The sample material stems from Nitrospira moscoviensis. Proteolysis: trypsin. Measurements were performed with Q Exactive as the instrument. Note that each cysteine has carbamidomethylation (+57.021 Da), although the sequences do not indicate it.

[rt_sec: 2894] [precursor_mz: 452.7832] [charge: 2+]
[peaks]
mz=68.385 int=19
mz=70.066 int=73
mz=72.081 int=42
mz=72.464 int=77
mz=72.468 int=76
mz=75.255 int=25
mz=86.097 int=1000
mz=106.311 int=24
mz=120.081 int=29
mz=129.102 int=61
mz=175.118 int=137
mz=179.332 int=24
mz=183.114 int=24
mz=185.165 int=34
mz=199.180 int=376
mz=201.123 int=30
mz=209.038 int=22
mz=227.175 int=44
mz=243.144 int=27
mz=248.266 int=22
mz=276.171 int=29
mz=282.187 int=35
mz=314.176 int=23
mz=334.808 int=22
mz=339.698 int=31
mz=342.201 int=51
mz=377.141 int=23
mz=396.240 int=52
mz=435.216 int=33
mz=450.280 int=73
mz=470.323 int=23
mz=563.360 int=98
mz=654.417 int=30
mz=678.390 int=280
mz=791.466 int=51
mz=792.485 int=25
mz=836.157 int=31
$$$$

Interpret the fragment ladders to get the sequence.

Precursor m/z = 452.7832, charge = 2+, neutral mass = 903.552 Da.

y fragments, read from the C-terminus, starting with one water and one proton (19.018):
y1 175.118: +156.100 = R
y3 450.280: +275.162 = a gap (could be F + K, in either order)
y4 563.360: +113.080 = L/I
y5 678.390: +115.030 = D
y6 791.466: +113.076 = L/I
Final y -> MH+: 113.09 = L/I

b series | from N-terminus | start H+ (1.007):
b2 227.175: +226.168 = possibly L/I + L/I
b3 342.201: +115.026 = D

Putting the steps together: LLDL[275.162 Da]R. This is not a full sequence. Leu and Ile weigh the same, so both are written L.

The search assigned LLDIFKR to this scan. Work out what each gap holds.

275.162 = FK (calculated 275.163)
The whole peptide comes to 903.554 Da, against 903.552 measured.

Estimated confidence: very strong, 99%
Assignments:
- 175.118: y1
- 450.280: y3
- 563.360: y4
- 282.187: y4^2+
- 678.390: y5
- 339.698: y5^2+
- 791.466: y6
- 396.240: y6^2+
- 227.175: b2
- 342.201: b3
- 199.180: a2
- 276.171: internal FK
- 86.097: immonium L/I
- 120.081: immonium F